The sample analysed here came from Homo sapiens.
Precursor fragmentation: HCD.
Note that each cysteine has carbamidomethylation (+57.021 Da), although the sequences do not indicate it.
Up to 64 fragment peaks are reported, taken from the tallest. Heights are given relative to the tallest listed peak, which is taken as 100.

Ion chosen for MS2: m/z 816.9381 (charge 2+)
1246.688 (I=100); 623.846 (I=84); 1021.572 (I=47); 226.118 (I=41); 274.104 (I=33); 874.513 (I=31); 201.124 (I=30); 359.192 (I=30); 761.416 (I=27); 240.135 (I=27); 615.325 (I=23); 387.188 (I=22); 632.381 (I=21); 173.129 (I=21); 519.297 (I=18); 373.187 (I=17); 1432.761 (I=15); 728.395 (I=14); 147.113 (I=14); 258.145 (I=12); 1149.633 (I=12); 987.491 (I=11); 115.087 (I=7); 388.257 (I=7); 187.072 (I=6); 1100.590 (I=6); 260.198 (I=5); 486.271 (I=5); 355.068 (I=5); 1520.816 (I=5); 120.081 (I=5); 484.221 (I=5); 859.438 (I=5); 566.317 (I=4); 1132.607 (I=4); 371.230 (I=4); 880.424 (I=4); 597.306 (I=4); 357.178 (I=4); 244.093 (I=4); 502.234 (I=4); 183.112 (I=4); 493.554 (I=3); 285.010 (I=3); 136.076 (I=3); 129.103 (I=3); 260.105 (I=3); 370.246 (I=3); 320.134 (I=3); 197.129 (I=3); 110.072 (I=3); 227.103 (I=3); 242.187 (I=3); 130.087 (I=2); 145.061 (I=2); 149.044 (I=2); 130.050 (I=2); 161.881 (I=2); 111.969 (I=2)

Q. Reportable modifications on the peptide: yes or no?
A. No modification to report.

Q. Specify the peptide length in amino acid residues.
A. The peptide is 14 residues long.

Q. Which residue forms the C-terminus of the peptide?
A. Lysine [K].

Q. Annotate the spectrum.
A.
y1 +K: 147.113
y2 +L: 260.198
y3 +Q: 388.257
y4 +M: 519.297
y5 +L: 632.381
y6 +E: 761.416
y7 +L: 874.513
y8 +F: 1021.572
y9 +Q: 1149.633
y10 +P: 1246.688
y10++: 623.846
y12 +GE: 1432.761
b2 +IS: 201.124
b3 +G: 258.145
b4 +E: 387.188
y1-H2O: 129.103
y1-NH3: 130.087
y2-H2O: 242.187
y3-H2O: 370.246
y3-NH3: 371.230
y9-NH3: 1132.607
y9-H2O++: 566.317
b2-H2O: 183.112
b3-H2O: 240.135
a2: 173.129
a4: 359.192
SG internal: 145.061
GE internal: 187.072
PQ internal: 226.118
EP internal: 227.103
MQ internal: 260.105
SGE internal: 274.104
PQF internal: 373.187
PQFL internal: 486.271
EPQF internal: 502.234
PQFLEL internal: 728.395
immonium F: 120.081

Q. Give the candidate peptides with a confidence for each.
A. ISGEPQFLELMQLK (very strong, 99%)

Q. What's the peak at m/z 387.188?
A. Ion: b4. m/z: 387.188. Corresponds to the first 4 residues (ISGE), charge 1+.

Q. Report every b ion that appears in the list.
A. b2, b3 and b4.

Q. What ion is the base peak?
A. Assignment for m/z 1246.688: y10, i.e. the last 10 residues (PQFLELMQLK), charge 1+.

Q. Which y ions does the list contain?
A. y1, y2, y3, y4, y5, y6, y7, y8, y9, y10 and y12.